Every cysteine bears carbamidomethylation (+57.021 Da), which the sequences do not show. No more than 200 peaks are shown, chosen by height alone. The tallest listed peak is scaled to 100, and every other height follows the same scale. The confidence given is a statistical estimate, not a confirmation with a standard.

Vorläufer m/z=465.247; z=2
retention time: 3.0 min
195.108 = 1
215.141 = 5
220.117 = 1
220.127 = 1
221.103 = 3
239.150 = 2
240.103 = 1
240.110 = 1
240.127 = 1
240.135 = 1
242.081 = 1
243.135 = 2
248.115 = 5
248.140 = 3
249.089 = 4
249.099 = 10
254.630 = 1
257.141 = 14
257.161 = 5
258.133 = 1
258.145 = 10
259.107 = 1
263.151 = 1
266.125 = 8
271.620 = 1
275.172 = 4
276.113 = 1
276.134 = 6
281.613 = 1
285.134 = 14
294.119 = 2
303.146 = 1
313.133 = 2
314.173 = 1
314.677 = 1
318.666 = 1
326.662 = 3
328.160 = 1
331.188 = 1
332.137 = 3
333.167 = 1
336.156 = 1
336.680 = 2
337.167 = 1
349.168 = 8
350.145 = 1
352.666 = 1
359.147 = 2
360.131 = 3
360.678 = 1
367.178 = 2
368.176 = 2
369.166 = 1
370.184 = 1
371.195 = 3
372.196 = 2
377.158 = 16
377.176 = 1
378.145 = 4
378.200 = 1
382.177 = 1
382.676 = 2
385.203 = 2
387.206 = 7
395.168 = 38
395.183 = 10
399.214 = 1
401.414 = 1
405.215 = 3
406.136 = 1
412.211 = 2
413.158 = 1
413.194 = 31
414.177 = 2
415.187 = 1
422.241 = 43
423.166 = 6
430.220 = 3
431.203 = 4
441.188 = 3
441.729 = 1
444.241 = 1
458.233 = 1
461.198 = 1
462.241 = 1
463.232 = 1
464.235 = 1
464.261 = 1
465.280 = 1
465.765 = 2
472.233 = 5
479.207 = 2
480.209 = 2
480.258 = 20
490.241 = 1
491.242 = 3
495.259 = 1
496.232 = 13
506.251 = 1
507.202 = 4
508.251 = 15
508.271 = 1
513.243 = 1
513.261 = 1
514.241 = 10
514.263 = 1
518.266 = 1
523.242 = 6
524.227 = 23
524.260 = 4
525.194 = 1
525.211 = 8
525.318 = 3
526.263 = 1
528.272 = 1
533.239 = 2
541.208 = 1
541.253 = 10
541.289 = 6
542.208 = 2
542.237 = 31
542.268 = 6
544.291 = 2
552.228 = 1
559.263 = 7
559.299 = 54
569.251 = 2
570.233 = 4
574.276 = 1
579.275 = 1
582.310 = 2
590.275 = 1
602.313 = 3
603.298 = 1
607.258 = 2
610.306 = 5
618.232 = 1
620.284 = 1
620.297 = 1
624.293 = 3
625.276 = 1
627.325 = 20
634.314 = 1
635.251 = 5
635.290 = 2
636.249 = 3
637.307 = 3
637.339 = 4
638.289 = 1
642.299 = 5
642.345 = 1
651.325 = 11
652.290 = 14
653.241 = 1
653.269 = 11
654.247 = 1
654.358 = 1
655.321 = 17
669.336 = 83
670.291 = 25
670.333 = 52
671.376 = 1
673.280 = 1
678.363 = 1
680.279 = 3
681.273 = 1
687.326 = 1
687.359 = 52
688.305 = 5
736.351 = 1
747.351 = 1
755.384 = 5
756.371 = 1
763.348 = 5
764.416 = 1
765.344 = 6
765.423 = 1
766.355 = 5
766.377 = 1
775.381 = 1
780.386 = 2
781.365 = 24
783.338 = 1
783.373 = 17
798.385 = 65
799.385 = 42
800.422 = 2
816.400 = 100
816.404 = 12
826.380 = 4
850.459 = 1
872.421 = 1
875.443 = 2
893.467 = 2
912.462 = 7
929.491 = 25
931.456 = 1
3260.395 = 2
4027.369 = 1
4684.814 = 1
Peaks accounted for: {"215.141": "a2", "243.135": "b2", "254.630": "b4(2+)", "257.161": "y2-H2O", "275.172": "y2", "328.160": "b5(2+)", "371.195": "b3", "372.196": "b3 isotope", "377.158": "EQH-H2O internal", "395.168": "EQH internal", "405.215": "y3-NH3", "413.194": "QHF internal", "422.241": "y3", "480.258": "a4", "490.241": "b4-H2O", "508.251": "b4", "541.253": "QHFQ internal", "541.289": "y4-H2O", "542.237": "EQHF internal", "542.268": "y4-NH3", "559.299": "y4", "627.325": "a5", "637.307": "b5-H2O", "638.289": "b5-NH3", "655.321": "b5", "687.359": "y5", "755.384": "a6", "783.373": "b6", "798.385": "y6-H2O", "799.385": "y6-H2O isotope", "816.400": "y6", "929.491": "precursor"}
Likeliest peptide: LEQHFQK (0.99)
Molecular formula: C42H64N12O12 | Cleavages seen: 6 of 6 | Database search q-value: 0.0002 | Neutral mass: 928.479 Da | Order not shown by the fragments: none

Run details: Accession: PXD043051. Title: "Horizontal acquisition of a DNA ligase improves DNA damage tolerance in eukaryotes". organism=Adineta vaga. For digestion, trypsin was used. Recorded on timsTOF Pro.